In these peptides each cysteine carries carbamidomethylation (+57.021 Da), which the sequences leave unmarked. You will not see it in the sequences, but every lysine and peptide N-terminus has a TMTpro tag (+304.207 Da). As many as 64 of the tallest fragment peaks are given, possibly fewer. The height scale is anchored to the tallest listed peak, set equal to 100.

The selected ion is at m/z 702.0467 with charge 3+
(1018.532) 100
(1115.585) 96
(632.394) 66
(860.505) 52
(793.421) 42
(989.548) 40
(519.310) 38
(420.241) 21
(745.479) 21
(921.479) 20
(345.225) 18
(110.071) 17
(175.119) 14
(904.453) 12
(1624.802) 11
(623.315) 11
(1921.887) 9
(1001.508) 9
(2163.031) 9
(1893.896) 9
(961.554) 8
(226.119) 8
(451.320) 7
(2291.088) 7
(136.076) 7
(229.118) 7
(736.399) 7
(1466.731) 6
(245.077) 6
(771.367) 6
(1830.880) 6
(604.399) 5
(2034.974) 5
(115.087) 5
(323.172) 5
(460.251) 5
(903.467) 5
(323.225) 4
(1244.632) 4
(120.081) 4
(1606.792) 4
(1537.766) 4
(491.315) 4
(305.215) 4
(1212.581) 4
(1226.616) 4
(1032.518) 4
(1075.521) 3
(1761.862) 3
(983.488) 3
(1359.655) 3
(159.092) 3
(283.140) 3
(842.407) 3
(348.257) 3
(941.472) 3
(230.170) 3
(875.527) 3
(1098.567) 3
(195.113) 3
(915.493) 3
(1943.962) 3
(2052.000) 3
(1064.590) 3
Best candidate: DVLLDEPPQGLYDAVR
Chance of being right: 99%
Next best: n/a
Chemical formula: C88[13C]7H151N21[15N]2O30
Precursor error: +0.5 ppm
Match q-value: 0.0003
Protein match: Vesicular acetylcholine transporter (Slc18a3, Q62666)
Location: 483-498
Neutral mass: 2103.118 Da
Ion assignments: 136.076 -> imm(Y); 175.119 -> y1; 195.113 -> internal PP; 226.119 -> internal PQ; 229.118 -> internal LD; 245.077 -> internal DE; 283.140 -> internal PQG; 305.215 -> tag ion; 323.172 -> internal PPQ; 345.225 -> y3; 420.241 -> b1; 460.251 -> y4; 491.315 -> a2; 519.310 -> b2; 604.399 -> a3; 623.315 -> y5; 632.394 -> b3; 736.399 -> y6; 745.479 -> b4; 793.421 -> y7; 860.505 -> b5; 903.467 -> y8-H2O; 904.453 -> y8-NH3; 921.479 -> y8; 961.554 -> a6; 989.548 -> b6; 1001.508 -> y9-NH3; 1018.532 -> y9; 1098.567 -> y10-NH3; 1115.585 -> y10; 1226.616 -> y11-H2O; 1244.632 -> y11; 1359.655 -> y12

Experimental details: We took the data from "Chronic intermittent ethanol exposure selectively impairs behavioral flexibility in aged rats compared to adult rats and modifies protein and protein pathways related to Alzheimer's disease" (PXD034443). Derived from Rattus norvegicus. Sample details: material: hippocampus; time: aged (70 weeks old at start); tmt mix: ethanol gavage and water gavage rats; fraction: 15. Enzyme used for proteolysis: trypsin. The mass spectrometer was Q Exactive HF.